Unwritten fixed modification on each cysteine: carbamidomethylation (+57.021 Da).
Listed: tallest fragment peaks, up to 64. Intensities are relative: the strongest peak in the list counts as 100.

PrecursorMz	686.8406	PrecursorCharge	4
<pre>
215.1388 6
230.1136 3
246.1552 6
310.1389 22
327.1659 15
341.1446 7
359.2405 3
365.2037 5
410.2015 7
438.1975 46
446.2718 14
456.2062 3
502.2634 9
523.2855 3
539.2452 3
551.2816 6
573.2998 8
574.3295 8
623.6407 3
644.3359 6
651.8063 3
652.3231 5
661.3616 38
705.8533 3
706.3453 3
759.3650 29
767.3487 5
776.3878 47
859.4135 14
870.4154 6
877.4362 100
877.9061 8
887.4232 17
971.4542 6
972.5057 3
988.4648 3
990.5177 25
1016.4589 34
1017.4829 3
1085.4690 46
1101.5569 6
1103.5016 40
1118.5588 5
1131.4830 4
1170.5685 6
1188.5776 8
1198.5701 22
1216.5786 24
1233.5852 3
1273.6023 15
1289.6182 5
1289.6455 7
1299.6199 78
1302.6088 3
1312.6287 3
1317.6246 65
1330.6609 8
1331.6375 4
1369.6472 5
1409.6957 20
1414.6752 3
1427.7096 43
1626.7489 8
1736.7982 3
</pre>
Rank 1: RHAHAADQESLTPPDQLTDSQSIAR (near certain, 99%)
Molecular formula: C113H182N38O42; Mass error: +2.2 ppm; Intensity explained: 81%; Bond coverage: 20 of 24; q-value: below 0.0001; Protein: S1-like domain-containing protein (SMACR_04687, A0A8S8ZN85); Position in protein: 6-30; Neutral mass: 2743.333 Da; Stretches of unproven order: R1-A3, P14-D15, A24-R25
Fragment matches: 246.1552 -> y2 | 359.2405 -> y3 | 446.2718 -> y4 | 574.3295 -> y5 | 661.3616 -> y6 | 776.3878 -> y7 | 877.4362 -> y8 | 990.5177 -> y9 | 1330.6609 -> y12 | 1427.7096 -> y13 | 365.2037 -> b3 | 502.2634 -> b4 | 573.2998 -> b5 | 644.3359 -> b6 | 759.3650 -> b7 | 887.4232 -> b8 | 1016.4589 -> b9 | 1103.5016 -> b10 | 1216.5786 -> b11 | 1317.6246 -> b12 | 1414.6752 -> b13 | 1626.7489 -> b15 | 877.9061 -> b16²⁺ | 972.5057 -> y9-H2O | 1101.5569 -> y10-NH3 | 551.2816 -> y10-NH3²⁺ | 1409.6957 -> y13-H2O | 705.8533 -> y13-NH3²⁺ | 1198.5701 -> b11-H2O | 1299.6199 -> b12-H2O | 1736.7982 -> b16-H2O | 988.4648 -> a9 | 1188.5776 -> a11 | 215.1388 -> int LT | 310.1389 -> int PPD | 341.1446 -> int PDQ | 438.1975 -> int PPDQ

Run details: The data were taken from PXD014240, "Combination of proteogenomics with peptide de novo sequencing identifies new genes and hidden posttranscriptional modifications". The sample originates from Sordaria macrospora. Recorded for this sample: strain: R19027 (wild type); genotype: wild type; genome: PRJNA391581; material: mycelium; time: 7 days; medium: BMM liquid medium; method: trypsin digestion, pH 8. The enzyme used for digestion was trypsin.